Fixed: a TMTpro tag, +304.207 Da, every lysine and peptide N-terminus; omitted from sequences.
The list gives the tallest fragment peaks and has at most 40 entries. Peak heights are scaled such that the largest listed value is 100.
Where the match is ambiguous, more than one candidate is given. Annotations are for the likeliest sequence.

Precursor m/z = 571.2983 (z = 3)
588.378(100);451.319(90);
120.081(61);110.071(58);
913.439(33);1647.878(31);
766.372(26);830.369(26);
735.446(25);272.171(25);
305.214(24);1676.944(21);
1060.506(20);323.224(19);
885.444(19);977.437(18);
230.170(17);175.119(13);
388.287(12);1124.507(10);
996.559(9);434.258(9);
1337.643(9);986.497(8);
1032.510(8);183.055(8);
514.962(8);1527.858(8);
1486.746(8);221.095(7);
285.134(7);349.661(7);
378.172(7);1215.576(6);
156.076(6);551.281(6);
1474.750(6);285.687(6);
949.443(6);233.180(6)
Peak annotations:
y1+ 451.319
y2+ 588.378
y3+ 735.446
y6+ 996.559
b5+ 830.369
b6+ 977.437
b7+ 1124.507
b2-CH4SO+ 551.281
b5-CH4SO+ 766.372
b6-CH4SO+ 913.439
b7-CH4SO+ 1060.506
a6+ 949.443
FH internal 285.134
imm. H 110.071
imm. F 120.081
cleaved tag 305.214
Potential peptides:
1) M(ox)M(diox)TGGFFHK (prob. 0.90)
Mods: oxidation on M1 and dioxidation on M2
Theoretical neutral mass: 1710.8719 Da
Mass error: +0.7 ppm
Explained intensity: 66%
Source protein: 4-aminobutyrate aminotransferase, mitochondrial (Abat, P61922)
Protein positions: 359-367
Species: Mus musculus
Neutral mass: 1710.873 Da

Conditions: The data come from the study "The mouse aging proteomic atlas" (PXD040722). Organism of origin: Mus musculus. The peptides come from proteins digested with trypsin. Measurements were performed with Orbitrap Fusion Lumos as the instrument.